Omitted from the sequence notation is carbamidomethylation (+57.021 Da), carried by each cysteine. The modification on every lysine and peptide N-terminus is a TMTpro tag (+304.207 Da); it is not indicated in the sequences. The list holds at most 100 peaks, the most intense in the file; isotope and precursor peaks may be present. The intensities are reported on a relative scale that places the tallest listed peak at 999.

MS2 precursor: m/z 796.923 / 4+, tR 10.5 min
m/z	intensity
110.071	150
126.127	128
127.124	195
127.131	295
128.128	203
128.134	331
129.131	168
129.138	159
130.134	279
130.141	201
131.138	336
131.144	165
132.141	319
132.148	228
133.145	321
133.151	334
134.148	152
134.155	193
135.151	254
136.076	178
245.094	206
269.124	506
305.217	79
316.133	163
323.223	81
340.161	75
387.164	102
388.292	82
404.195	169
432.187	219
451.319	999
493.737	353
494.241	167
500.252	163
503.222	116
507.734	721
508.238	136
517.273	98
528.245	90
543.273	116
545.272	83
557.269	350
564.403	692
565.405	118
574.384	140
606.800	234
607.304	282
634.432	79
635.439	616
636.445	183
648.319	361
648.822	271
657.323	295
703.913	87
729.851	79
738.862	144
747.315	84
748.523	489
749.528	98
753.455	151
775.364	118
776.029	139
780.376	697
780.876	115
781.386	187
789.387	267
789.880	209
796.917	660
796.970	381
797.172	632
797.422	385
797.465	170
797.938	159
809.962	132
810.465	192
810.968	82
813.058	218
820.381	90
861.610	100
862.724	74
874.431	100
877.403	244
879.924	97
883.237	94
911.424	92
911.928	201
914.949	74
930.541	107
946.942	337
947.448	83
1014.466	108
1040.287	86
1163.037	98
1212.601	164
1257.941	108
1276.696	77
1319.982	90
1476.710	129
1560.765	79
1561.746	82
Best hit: ECPEGHVVTYTPM[Oxidation]APGNYLIAIK
Conf.: 99%
Formula: C131[13C]14H228N30[15N]4O41S2
Explained intensity: 75%
Bonds covered: 15 of 22
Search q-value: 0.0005
Protein: Filamin-C (FLNC, Q14315)
Residues: 2554-2576
Taxon: Homo sapiens
Observed mass: 3183.663 Da
Residues the ladder does not order: E1-E4, P12-M13, P15-Y18
Fragment assignments: y_1 +K (451.319), y_2 +I (564.403), y_3 +A (635.439), y_4 +I (748.523), y_5 +L (861.610), b_4 (820.381), b_5 +G (877.403), b_6 +H (1014.466), b_6++ (507.734), b_7++ +V (557.269), b_8 +V (1212.601), b_8++ (606.800), b_9++ +T (657.323), b_10 +Y (1476.710), b_10++ (738.862), b_11++ +T (789.387), b_13++ +PM[Oxidation] (911.424), b_14++ +A (946.942), b_9-H2O++ (648.319), b_10-H2O++ (729.851), b_11-H2O++ (780.376), prec++++ (796.917), int(PM[Oxidation]) (245.094), int(PGN) (269.124), int(PM[Oxidation]A) (316.133), int(APGN) (340.161), int(PGNY) (432.187), int(PGNYL) (545.272), Imm-H (110.071), Imm-Y (136.076), whole tag (305.217), reporter (126.127), reporter (127.124), reporter (127.131), reporter (128.128), reporter (128.134), reporter (129.131), reporter (129.138), reporter (130.134), reporter (130.141), reporter (131.138), reporter (131.144), reporter (132.141), reporter (132.148), reporter (133.145), reporter (133.151), reporter (134.148), reporter (134.155), reporter (135.151), b_6++ M+1 (508.238), y_2 M+1 (565.405), b_8++ M+1 (607.304), y_3 M+1 (636.445), b_9-H2O++ M+1 (648.822), y_4 M+1 (749.528), b_11-H2O++ M+1 (780.876), prec++++ M+1 (797.172), prec++++ M+2 (797.422), b_14++ M+1 (947.448)

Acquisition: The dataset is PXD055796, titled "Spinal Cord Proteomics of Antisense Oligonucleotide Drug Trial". Sample species: Homo sapiens. Protein digestion was performed with trypsin. For these measurements the instrument was Orbitrap Astral and fragmentation was done by HCD.